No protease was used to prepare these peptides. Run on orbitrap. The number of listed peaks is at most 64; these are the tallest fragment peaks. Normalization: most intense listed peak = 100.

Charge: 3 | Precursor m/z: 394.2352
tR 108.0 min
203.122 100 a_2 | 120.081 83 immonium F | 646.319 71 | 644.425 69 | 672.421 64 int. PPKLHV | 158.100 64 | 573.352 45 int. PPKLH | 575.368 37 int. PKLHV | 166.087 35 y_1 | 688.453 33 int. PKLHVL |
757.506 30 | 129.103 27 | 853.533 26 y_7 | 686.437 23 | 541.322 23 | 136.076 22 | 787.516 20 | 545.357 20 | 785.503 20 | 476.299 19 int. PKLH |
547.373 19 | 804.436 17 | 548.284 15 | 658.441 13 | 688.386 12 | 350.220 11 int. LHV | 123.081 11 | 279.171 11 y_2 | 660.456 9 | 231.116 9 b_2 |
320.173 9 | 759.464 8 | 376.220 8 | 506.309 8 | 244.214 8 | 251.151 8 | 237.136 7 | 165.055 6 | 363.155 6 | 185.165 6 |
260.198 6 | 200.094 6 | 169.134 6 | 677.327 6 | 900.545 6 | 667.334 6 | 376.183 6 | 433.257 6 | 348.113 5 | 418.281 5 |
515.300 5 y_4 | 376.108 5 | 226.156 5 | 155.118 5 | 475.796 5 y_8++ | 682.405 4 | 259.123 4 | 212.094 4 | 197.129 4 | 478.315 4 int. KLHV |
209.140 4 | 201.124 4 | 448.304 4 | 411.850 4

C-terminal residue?
The residue is phenylalanine (F).

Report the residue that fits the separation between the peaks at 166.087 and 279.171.
Gap: 113.084 | Match: leucine or isoleucine (L/I) | Residue mass: 113.084

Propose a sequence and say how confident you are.
1. MVPPKLHVLF - confident, 98%

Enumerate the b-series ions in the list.
b2.

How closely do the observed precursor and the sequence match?
That is an error of 0.0 ppm, since the calculated m/z is 394.2352.